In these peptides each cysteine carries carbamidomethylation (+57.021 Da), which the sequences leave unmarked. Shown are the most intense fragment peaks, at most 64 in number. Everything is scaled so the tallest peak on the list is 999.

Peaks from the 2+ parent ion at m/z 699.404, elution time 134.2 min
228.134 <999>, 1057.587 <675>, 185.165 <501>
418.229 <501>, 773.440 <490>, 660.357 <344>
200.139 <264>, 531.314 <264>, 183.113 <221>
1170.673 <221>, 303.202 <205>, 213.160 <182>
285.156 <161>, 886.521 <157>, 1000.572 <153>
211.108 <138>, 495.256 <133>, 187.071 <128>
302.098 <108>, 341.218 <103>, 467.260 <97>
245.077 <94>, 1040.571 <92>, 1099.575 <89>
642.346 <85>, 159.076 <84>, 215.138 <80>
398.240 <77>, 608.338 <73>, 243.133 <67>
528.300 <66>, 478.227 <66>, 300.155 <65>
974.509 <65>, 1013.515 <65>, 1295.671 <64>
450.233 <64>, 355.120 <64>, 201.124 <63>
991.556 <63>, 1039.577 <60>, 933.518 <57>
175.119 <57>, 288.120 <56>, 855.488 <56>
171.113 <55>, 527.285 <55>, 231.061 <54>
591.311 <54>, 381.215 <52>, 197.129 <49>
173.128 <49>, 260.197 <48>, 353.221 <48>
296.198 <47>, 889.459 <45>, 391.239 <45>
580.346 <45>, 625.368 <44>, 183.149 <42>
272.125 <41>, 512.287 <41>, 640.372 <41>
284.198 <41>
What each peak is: 303.202 [y3], 418.229 [y4], 531.314 [y5], 660.357 [y6], 773.440 [y7], 886.521 [y8], 1000.572 [y9], 1057.587 [y10], 1170.673 [y11], 228.134 [b2], 341.218 [b3], 398.240 [b4], 512.287 [b5], 625.368 [b6], 642.346 [y6-H2O], 1039.577 [y10-H2O], 1040.571 [y10-NH3], 211.108 [b2-NH3], 381.215 [b4-NH3], 495.256 [b5-NH3], 608.338 [b6-NH3], 200.139 [a2], 171.113 [internal IG], 215.138 [internal IE-CO], 243.133 [internal IE], 272.125 [internal N[Deamidated]GV], 285.156 [internal NIG]
ID: LNIGNLIEIN[Deamidated]GVK (confidence 99%)
Cleavages seen: 9 of 12; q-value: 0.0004; Taxon: Aquifex aeolicus; Stretches of unproven order: L1-N2, G11-K13

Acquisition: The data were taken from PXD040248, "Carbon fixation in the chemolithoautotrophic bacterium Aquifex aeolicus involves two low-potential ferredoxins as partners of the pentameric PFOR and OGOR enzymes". The analysed material came from Aquifex aeolicus. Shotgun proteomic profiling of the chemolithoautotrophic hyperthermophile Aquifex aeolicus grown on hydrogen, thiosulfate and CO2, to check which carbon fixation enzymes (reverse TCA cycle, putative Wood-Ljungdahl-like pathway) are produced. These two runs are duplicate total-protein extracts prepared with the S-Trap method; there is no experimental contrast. Sample details: strain: VF5; material: cells; medium: SME mineral medium with thiosulfate under H2/CO2; time: late exponential phase; extract: total protein extract (5% SDS), S-Trap digestion. Proteolysis was carried out with trypsin. Run on Q Exactive, fragmented with HCD.